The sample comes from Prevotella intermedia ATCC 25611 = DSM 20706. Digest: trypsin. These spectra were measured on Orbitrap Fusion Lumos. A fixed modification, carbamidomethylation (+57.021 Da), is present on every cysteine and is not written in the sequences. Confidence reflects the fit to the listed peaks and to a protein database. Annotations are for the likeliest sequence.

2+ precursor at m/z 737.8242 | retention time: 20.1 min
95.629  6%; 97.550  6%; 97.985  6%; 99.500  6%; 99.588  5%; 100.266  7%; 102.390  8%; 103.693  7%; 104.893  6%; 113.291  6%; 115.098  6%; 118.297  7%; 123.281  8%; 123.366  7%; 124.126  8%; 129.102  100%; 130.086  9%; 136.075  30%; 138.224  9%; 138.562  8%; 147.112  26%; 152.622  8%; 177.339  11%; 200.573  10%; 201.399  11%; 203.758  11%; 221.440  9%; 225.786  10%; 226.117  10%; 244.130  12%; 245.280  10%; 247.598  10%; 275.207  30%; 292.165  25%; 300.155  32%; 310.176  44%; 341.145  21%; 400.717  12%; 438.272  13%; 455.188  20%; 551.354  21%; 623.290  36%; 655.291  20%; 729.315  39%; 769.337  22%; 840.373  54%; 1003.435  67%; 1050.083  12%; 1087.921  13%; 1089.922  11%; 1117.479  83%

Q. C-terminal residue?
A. It is lysine (K).

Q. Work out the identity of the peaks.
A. {"147.112": "y1", "310.176": "y2", "655.291": "y5", "769.337": "y6", "840.373": "y7", "1003.435": "y8", "1117.479": "y9", "623.290": "y10(2+)", "129.102": "y1-18", "130.086": "y1-17", "292.165": "y2-18", "341.145": "b3-17", "455.188": "b4-17", "729.315": "prec-17(2+)", "244.130": "internal-DK", "136.075": "Y immonium"}

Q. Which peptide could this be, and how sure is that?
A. NDKNYANSEEYK, probability 0.99

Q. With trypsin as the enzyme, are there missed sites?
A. 1; cleavage was missed after K3.

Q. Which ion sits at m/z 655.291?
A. m/z 655.291 is assigned as y5, that is, the last 5 residues (SEEYK), charge 1+.

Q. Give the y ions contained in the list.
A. y1, y2, y5, y6, y7, y8, y9 and y10.

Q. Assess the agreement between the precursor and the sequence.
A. Calculation gives m/z 737.8259, hence an error of -2.3 ppm.